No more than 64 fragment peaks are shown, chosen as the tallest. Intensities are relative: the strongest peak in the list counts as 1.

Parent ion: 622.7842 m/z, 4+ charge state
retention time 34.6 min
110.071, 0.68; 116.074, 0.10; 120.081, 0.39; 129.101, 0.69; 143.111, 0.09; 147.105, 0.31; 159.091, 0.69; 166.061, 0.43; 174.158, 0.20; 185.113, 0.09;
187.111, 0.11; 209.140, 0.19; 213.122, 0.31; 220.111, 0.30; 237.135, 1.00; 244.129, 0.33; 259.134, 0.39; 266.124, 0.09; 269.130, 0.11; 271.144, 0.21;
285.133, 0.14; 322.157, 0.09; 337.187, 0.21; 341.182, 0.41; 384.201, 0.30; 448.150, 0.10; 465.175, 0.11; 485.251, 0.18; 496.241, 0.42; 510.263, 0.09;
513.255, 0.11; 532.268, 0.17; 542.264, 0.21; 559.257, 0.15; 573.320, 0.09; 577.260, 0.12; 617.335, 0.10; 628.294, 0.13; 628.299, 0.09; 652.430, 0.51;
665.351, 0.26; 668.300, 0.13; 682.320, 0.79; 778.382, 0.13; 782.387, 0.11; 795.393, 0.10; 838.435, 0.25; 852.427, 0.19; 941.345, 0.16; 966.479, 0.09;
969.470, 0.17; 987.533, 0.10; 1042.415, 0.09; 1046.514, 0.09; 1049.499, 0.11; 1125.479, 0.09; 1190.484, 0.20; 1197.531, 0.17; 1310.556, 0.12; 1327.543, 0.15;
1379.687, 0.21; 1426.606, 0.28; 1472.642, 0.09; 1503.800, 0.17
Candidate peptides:
1) VHFTPSHGWM[Oxidation]NDPNGLWYDAK	probable
Molecular formula: C114H154N30O32S
Intensity explained: 38%
Precursor neutral mass: 2487.108 Da
Specificity: one end was not made by the enzyme
Marked peaks: {"immonium H": 110.071, "immonium F": 120.081, "immonium W": 159.091, "a2": 209.140, "b2": 237.135, "b3": 384.201, "WYD internal": 465.175, "b4": 485.251, "y4": 496.241, "y9^2+": 532.268, "y5": 682.320, "y6-NH3": 778.382, "y6": 795.393, "y7": 852.427, "y8": 966.479, "b9": 1049.499, "b11": 1310.556}

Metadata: The enzyme used for digestion was trypsin.